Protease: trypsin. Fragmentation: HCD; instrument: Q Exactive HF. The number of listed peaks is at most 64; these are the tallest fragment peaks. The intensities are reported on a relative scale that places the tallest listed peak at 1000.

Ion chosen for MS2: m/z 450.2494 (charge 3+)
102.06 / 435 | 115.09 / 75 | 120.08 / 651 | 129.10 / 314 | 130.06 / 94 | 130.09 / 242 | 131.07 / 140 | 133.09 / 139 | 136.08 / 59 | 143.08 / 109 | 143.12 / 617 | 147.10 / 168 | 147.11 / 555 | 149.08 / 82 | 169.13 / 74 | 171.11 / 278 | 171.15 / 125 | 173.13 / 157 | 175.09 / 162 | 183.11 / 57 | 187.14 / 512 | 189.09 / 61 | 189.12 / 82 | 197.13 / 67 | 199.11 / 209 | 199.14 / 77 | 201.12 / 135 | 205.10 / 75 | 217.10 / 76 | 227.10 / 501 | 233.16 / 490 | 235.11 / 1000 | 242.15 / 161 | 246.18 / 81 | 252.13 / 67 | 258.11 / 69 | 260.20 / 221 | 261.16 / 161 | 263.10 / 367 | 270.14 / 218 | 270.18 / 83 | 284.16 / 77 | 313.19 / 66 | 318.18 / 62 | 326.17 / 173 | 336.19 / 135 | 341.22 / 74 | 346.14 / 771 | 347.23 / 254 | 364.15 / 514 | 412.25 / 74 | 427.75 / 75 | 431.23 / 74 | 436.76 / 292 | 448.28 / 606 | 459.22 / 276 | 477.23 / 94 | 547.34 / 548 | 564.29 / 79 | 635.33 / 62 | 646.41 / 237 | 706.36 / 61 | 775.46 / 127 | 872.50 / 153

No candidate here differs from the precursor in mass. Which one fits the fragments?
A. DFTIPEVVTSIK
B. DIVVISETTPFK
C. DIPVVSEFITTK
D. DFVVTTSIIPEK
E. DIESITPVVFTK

A, that is, DFTIPEVVTSIK.

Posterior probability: 0.99
Identified fragments: {"147.11": "y1", "260.20": "y2", "347.23": "y3", "448.28": "y4", "547.34": "y5", "646.41": "y6", "775.46": "y7", "872.50": "y8", "436.76": "y8++", "263.10": "b2", "364.15": "b3", "477.23": "b4", "129.10": "y1-H2O", "130.09": "y1-NH3", "427.75": "y8-H2O++", "346.14": "b3-H2O", "459.22": "b4-H2O", "235.11": "a2", "171.15": "internal-VV-CO", "173.13": "internal-VT-CO", "183.11": "internal-VT-H2O", "189.09": "internal-TS", "199.11": "internal-PE-CO", "199.14": "internal-VV", "201.12": "internal-VT", "227.10": "internal-PE", "326.17": "internal-PEV", "102.06": "imm. E", "120.08": "imm. F"}